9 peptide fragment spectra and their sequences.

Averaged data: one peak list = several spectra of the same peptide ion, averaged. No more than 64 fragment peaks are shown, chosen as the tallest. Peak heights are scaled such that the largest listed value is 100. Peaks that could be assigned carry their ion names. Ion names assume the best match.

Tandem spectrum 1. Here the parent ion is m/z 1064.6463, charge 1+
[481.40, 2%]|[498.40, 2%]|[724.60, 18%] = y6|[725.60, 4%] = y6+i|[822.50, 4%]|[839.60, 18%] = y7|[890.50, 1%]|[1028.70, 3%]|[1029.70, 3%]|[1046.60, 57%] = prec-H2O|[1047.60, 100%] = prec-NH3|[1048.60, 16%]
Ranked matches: {"QPDLIPLLR": "99%"}

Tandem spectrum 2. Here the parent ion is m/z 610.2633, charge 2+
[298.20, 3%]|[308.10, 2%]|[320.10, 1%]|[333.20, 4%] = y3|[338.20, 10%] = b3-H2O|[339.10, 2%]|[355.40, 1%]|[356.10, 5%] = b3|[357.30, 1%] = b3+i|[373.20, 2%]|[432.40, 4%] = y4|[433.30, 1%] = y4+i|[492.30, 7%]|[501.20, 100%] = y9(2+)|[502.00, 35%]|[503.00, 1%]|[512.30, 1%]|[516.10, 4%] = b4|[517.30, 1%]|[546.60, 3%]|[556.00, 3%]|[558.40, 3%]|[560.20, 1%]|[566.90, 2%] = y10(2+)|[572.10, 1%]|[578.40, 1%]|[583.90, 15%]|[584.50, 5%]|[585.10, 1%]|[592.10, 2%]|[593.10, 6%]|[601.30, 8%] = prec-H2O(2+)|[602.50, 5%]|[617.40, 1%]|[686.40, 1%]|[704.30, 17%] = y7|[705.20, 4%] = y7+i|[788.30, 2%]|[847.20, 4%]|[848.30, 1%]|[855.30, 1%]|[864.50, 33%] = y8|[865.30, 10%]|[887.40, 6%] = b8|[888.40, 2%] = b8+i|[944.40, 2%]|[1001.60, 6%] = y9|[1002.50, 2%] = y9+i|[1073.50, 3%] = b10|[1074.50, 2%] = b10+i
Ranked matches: {"SMHC(cam)SANVGEK": "99%"}

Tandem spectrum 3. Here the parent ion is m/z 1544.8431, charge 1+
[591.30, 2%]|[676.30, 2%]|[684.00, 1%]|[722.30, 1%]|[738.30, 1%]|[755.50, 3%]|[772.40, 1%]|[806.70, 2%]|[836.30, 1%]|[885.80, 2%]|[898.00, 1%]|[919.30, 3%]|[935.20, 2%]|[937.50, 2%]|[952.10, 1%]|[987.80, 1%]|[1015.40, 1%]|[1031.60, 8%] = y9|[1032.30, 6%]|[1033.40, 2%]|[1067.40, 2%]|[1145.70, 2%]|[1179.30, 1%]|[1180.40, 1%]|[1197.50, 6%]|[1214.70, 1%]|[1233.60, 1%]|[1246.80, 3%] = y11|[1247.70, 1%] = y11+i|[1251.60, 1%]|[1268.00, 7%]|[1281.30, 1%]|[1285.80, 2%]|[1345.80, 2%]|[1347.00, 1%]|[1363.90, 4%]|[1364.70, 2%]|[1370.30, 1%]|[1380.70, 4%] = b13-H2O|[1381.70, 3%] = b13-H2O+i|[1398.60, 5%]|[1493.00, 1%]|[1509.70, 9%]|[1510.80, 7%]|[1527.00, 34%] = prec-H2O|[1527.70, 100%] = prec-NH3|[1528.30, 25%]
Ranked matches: {"QAVTNPQNTLFAIK": "99%"}

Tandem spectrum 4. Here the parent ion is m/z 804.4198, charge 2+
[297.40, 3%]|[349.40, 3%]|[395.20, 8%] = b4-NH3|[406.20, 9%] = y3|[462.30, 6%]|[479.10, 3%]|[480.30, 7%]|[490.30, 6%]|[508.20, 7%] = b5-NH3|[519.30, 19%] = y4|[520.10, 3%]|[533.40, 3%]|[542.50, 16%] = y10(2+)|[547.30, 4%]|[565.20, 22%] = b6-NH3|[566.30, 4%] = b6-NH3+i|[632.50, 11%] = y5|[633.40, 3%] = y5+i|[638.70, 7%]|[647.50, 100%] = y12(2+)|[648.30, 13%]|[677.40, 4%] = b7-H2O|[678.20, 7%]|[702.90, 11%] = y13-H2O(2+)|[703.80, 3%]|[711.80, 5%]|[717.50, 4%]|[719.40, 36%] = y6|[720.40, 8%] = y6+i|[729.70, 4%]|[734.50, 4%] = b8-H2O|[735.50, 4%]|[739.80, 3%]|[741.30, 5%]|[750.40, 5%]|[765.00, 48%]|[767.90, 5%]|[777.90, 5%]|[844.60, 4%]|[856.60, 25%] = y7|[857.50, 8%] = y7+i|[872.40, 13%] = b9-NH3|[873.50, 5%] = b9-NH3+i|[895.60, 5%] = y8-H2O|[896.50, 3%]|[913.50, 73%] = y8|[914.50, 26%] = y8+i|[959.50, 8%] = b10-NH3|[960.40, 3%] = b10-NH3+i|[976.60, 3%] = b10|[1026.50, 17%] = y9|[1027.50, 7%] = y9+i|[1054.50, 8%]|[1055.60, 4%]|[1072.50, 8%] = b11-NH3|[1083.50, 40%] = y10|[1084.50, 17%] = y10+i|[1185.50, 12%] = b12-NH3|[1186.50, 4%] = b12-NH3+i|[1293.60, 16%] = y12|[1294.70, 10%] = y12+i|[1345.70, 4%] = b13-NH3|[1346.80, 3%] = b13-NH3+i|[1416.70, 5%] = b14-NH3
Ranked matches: {"QGEPLGLGHSILC(cam)AR": "99%"}

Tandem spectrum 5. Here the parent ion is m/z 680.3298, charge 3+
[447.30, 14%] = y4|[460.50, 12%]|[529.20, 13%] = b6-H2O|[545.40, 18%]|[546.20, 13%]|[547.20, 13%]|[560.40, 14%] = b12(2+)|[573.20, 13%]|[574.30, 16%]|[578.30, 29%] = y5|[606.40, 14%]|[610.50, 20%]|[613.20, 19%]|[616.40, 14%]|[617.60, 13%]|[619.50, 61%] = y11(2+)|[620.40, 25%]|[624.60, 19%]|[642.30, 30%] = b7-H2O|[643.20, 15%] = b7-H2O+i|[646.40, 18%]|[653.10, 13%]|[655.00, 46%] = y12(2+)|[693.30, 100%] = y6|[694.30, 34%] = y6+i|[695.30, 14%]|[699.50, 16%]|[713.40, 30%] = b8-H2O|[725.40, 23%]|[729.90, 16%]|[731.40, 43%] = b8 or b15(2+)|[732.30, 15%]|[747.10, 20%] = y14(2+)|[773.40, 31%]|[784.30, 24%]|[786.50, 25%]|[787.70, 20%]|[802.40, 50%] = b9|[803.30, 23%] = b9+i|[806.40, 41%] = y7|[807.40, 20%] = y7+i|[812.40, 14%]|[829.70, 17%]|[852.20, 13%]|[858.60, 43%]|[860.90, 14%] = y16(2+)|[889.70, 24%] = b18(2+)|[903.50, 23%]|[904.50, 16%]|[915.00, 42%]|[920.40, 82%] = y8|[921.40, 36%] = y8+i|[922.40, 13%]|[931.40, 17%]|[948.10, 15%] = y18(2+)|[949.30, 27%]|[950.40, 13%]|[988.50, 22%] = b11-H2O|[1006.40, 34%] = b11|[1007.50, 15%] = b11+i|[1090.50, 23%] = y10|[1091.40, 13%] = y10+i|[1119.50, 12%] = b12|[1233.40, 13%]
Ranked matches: {"SGSSDLLAAFGINLDMNADK": "99%"}

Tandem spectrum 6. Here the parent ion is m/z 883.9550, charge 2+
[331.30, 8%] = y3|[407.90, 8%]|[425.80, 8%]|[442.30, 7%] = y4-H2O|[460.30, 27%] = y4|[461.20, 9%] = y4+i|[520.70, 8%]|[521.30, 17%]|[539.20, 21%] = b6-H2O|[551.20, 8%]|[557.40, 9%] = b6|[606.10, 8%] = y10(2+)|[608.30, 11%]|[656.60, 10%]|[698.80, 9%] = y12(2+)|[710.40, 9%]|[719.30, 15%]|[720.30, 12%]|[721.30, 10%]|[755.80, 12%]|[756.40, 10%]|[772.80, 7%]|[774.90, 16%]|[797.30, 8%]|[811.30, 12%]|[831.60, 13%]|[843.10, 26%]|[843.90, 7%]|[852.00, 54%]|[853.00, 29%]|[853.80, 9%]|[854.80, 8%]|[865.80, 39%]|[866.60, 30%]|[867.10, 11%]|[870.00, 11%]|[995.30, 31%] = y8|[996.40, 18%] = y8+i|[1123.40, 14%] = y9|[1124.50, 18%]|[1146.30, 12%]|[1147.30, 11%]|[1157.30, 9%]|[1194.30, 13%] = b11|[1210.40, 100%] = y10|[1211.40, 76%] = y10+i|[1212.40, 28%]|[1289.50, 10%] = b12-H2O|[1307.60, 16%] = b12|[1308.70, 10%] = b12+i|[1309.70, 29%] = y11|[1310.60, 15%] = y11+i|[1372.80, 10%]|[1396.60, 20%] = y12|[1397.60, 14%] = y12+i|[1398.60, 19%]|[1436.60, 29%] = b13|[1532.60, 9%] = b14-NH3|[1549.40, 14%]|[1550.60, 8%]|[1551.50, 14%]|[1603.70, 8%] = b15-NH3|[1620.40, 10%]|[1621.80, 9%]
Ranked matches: {"VGTLSVSQM(ox)QM(ox)IEIAK": "99%"}

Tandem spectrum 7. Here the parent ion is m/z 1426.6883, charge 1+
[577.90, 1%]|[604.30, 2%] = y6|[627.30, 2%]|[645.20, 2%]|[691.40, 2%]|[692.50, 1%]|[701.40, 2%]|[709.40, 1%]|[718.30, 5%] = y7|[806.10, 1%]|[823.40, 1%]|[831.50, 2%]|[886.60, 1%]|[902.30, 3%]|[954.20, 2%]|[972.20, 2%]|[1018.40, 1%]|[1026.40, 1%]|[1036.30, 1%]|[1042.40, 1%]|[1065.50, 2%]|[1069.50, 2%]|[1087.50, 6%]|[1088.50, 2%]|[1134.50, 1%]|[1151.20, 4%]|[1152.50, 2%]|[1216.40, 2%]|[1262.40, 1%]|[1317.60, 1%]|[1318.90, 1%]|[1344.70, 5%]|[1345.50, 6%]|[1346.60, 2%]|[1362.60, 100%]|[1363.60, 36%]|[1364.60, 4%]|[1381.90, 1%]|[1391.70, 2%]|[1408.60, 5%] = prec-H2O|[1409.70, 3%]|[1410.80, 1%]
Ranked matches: {"TM(ox)LYAINGGVDEK": "90%"}

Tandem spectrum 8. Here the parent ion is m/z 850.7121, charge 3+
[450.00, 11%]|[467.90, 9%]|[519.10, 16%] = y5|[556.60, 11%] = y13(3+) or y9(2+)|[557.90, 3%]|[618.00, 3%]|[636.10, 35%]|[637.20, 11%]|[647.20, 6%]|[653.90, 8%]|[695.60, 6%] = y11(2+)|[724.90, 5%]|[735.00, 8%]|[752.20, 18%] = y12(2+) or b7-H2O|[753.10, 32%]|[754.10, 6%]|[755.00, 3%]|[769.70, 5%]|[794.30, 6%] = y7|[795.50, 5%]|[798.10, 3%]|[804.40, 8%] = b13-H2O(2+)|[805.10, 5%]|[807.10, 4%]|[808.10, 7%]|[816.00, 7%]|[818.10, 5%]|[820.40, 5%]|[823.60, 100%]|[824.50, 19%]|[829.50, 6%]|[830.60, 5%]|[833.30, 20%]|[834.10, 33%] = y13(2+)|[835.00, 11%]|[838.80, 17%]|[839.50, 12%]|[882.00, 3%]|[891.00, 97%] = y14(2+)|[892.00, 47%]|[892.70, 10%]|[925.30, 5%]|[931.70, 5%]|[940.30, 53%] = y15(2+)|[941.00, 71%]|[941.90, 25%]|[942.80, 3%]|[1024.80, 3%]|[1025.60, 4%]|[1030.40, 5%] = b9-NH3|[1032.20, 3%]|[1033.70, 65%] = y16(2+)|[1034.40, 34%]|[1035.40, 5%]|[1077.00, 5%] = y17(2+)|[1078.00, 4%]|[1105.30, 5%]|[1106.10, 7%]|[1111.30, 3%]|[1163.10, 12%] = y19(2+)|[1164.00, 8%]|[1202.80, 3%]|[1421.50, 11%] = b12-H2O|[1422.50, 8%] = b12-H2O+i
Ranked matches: {"QPDGSWVNYNYDWMFKPGAM(ox)K": "98%"}

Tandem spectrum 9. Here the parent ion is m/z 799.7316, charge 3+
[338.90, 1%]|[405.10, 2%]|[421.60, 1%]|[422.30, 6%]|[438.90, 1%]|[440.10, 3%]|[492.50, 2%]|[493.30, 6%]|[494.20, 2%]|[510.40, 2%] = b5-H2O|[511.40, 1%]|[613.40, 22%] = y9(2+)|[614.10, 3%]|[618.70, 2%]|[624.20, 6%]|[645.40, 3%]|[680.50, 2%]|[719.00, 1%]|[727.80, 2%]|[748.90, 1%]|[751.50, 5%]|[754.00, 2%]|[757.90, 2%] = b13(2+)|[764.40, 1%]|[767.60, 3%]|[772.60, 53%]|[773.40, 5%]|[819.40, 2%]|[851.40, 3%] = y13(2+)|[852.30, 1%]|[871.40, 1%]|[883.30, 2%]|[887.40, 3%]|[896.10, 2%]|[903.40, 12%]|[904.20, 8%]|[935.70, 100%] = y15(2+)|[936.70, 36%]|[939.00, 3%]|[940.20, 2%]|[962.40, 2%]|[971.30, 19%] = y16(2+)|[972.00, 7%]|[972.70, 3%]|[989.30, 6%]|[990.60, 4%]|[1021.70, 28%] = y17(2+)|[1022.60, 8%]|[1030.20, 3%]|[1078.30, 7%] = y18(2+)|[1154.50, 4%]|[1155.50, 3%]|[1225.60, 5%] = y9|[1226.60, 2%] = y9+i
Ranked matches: {"QNLTAPATM(ox)IDWRPVVHEM(ox)R": "90%"}

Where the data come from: Species of origin: Escherichia coli. Ions fragmented via CID. Expect fragment mass errors of up to 0.5 m/z.